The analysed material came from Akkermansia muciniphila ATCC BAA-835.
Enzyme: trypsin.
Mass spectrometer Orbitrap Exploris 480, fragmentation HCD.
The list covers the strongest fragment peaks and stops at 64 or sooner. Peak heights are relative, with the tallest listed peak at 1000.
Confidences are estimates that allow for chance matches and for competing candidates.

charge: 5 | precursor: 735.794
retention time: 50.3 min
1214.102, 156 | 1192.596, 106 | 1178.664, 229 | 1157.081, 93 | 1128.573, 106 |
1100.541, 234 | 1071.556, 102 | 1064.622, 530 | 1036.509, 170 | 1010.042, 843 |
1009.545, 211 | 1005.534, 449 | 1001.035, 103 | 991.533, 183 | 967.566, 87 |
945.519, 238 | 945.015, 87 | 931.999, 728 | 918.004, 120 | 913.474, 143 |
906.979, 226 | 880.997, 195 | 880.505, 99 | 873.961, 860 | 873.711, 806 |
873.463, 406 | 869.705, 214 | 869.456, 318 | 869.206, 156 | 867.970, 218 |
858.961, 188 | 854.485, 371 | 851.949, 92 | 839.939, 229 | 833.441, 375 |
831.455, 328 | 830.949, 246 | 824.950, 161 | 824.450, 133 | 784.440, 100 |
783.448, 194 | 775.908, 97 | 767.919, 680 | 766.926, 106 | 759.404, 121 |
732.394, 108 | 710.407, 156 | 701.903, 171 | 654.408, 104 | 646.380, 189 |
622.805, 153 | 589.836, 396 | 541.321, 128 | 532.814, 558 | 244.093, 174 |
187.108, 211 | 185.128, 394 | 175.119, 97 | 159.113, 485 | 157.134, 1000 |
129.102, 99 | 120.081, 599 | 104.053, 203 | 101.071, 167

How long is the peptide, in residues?
32 residues in total.

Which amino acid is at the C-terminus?
The residue is arginine (R).

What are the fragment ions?
mz,ion
101.071,Imm-Q
104.053,Imm-M
120.081,Imm-F
157.134,a2
175.119,y1
185.128,b2
244.093,internal-DQ
532.814,y9²⁺
541.321,y4
589.836,y10²⁺
646.380,y11²⁺
654.408,y5
710.407,y12²⁺
759.404,b14-NH3²⁺
783.448,y6
824.450,b15²⁺
824.950,b15²⁺+i
833.441,y14²⁺
854.485,y7
858.961,b16-H2O²⁺
867.970,b16²⁺
906.979,y15²⁺
931.999,b17²⁺
967.566,y8
1005.534,b18²⁺
1064.622,y9
1128.573,b20²⁺
1178.664,y10
1192.596,b21²⁺

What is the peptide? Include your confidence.
ALSAVVRDFFGRSQLSQFMDQINPLAELTHKR (99%)

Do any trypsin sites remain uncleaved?
3 altogether: after R7, R12 and K31.

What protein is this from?
DNA-directed RNA polymerase subunit beta (rpoB, B2UQY2), residues 431 to 462.

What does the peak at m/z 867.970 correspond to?
m/z: 867.970 | Ion: b16²⁺ | Description: the first 16 residues (ALSAVVRDFFGRSQLS), charge 2+